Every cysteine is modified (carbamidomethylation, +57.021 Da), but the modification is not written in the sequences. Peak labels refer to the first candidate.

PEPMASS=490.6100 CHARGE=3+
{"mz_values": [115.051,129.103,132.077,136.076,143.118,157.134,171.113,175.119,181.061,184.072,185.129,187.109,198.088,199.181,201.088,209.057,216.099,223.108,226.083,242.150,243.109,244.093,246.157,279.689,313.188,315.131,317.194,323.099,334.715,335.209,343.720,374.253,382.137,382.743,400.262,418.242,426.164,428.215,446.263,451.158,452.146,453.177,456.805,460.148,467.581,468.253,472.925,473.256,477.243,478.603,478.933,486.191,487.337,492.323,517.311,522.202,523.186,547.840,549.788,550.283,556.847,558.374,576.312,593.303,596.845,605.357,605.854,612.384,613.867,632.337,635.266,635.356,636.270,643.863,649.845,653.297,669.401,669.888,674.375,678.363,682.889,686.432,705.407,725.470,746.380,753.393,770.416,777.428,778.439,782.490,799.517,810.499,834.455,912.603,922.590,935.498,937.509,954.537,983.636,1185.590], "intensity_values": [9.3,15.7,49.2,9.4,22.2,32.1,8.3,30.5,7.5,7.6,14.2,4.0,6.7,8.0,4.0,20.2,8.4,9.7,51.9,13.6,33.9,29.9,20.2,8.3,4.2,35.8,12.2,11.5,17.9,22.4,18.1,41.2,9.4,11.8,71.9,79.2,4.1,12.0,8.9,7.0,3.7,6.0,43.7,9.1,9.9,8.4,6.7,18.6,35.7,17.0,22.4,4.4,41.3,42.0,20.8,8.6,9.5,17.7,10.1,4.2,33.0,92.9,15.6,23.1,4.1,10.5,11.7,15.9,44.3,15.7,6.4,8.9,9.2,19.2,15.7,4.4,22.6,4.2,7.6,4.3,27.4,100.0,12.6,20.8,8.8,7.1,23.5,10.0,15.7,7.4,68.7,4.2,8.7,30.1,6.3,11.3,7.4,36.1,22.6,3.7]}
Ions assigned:
157.134,internal-AL-28
175.119,y1
185.129,internal-AL
201.088,internal-EA
216.099,internal-NE-28
226.083,b2-17
242.150,internal-LQ
243.109,b2
244.093,internal-NE
246.157,y2
279.689,y5^2
313.188,internal-LQA
315.131,internal-NEA
335.209,y6-17^2
343.720,y6^2
374.253,y3
400.262,y7^2
428.215,internal-NEAL
456.805,y8^2
486.191,b4
487.337,y4
492.323,y9^2
547.840,y10-18^2
556.847,y10^2
558.374,y5
605.357,y11-17^2
605.854,y11-17^2 M+1
613.867,y11^2
653.297,b6-17
669.401,y6-17
686.432,y6
782.490,y7-17
799.517,y7
912.603,y8
983.636,y9
Call: NQNEALLQAIKAR isolated at M+1 (0.65) or N(+0.98)QNEALLQAIKAR (0.10) or NQ(+0.98)NEALLQAIKAR (0.10)

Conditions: Material from Homo sapiens was analysed. Cleaved with trypsin. Fragment ions were generated by HCD.